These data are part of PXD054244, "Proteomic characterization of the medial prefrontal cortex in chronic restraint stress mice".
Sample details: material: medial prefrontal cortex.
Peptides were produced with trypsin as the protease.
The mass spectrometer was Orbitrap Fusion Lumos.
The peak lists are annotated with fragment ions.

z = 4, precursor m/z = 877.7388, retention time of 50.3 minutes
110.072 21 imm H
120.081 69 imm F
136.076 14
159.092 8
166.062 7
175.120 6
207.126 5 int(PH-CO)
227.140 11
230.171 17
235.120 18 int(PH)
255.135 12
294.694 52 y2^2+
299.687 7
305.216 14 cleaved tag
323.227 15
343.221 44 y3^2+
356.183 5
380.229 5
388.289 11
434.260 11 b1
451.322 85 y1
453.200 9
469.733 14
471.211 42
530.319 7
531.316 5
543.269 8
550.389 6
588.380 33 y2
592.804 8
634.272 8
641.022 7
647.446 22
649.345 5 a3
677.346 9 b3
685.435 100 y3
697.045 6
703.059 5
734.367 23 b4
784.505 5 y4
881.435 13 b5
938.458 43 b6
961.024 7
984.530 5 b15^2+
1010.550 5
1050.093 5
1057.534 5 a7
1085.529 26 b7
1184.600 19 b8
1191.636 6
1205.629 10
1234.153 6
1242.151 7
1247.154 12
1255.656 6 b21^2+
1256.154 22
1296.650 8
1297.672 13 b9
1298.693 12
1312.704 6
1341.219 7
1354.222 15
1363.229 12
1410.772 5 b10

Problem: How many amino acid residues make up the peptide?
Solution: 27 amino acid residues.

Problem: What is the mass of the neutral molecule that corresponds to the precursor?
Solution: Result 3506.926 Da; calc: (m/z − 1.00728) × 4.

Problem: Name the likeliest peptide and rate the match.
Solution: (+304.21)-ENEGFGFVIISSLNRPESGATITVPHK(+304.21)
Probability correct: 0.99

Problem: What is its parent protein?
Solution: Membrane-associated guanylate kinase, WW and PDZ domain-containing protein 2 (Magi2, Q9WVQ1), residues 926 to 952 (shared; other genes: 1).